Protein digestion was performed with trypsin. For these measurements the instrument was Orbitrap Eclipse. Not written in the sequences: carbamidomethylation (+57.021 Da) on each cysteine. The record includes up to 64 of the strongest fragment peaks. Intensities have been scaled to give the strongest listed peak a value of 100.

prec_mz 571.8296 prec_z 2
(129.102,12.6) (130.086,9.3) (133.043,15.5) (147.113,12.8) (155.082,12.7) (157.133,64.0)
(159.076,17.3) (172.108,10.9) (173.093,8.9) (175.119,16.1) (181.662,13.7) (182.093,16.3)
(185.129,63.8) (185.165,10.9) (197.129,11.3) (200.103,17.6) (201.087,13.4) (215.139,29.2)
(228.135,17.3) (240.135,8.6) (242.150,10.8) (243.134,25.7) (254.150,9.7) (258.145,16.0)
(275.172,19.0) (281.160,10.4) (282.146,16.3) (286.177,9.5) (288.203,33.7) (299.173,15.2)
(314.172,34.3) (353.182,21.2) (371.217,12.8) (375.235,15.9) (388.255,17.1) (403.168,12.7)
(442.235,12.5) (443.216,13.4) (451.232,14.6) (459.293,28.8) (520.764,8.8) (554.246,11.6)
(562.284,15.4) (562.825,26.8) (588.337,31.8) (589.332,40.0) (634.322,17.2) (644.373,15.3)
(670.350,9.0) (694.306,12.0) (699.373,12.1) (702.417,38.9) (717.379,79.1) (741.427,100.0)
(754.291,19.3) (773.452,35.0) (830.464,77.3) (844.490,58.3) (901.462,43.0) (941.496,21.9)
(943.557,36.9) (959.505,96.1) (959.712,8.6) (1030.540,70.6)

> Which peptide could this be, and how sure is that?
#1 QAVAAIVDTVR | very strong

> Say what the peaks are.
172.108 (a2+), 175.119 (y1+), 182.093 (b2-H2O+), 200.103 (b2+), 242.150 (AVA internal), 281.160 (b3-H2O+), 282.146 (b3-NH3+), 299.173 (b3+), 353.182 (b4-NH3+), 375.235 (y3+), 562.825 (precursor-H2O++), 589.332 (y5+), 702.417 (y6+), 773.452 (y7+), 844.490 (y8+), 943.557 (y9+)
Probably co-isolated: LAELEEALQK, 2+, precursor 572.32. Ions: 147.113 (y1+), 185.129 (b2+), 275.172 (y2+), 314.172 (b3+), 388.255 (y3+), 459.293 (y4+), 588.337 (y5+), 717.379 (y6+), 830.464 (y7+), 959.505 (y8+), 1030.540 (y9+)